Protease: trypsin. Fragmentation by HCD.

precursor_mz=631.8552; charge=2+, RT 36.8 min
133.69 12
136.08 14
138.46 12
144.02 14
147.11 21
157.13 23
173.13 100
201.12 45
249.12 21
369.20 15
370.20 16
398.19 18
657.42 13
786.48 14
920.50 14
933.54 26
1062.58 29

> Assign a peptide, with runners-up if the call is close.
SLEFENLGILK, almost certain

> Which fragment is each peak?
147.11: y1
173.13: a2
201.12: b2
786.48: y7
933.54: y8
1062.58: y9